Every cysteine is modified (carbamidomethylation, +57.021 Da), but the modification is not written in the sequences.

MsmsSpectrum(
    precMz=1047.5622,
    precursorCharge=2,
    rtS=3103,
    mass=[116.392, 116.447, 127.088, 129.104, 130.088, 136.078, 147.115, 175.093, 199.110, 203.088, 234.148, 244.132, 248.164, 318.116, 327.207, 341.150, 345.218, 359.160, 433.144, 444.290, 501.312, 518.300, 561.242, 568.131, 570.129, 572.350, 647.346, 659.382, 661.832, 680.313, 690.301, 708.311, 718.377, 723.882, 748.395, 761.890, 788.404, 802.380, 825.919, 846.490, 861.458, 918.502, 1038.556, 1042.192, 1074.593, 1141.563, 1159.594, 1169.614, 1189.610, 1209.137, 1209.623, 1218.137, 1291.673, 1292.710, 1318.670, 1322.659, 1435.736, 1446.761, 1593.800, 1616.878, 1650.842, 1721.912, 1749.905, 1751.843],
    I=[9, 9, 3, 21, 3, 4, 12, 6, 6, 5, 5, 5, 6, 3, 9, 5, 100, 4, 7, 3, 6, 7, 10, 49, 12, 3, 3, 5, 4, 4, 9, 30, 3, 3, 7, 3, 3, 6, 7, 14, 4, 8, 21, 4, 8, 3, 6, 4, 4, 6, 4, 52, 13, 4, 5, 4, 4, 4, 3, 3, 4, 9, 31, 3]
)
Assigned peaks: 345.218 (y3); 1749.905 (b17); 129.104 (y1-H2O); 1038.556 (p-H2O²⁺); 846.490 (y16²⁺); 147.115 (y1); 1721.912 (a17); 327.207 (y3-H2O); 918.502 (y9-NH3); 825.919 (b16²⁺); 248.164 (y2); 199.110 (int. PT); 802.380 (b8); 1159.594 (b11); 501.312 (y5); 244.132 (int. AAT); 659.382 (y7); 661.832 (b12²⁺); 359.160 (int. DAAT); 1322.659 (b12); 1435.736 (b13); 1650.842 (b16); 136.078 (immonium Y); 572.350 (y6); 130.088 (y1-NH3); 718.377 (b13²⁺); 761.890 (b14²⁺); 788.404 (b15-H2O²⁺); 444.290 (y4); 1593.800 (b15); 1141.563 (b11-H2O)
Interpretation: EASDAATRPFIYLSAGVPTK (99%)
Chemical formula: C94H148N24O30
Calculated mass: 2093.0793 Da
Matched intensity: 52%
Observed mass: 2093.110 Da
Order not fixed by the main ion series: E1-D4, A5-R8, P9-I11
Likely also present: AMDDKFPGGETLTYGLKEDGVGITEGNLSK [z=3] - 203.088 (b2); 234.148 (y2); 318.116 (b3); 433.144 (b4); 518.300 (y5); 561.242 (b5); 647.346 (y6); 708.311 (b6); 748.395 (y7); 1074.593 (y11); 1318.670 (y13); 1446.761 (y14); 1616.878 (y16)

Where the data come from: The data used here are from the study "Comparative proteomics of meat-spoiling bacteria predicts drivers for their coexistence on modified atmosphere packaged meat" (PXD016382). The digestion used trypsin. Instrument = Q Exactive HF-X; fragmentation = HCD.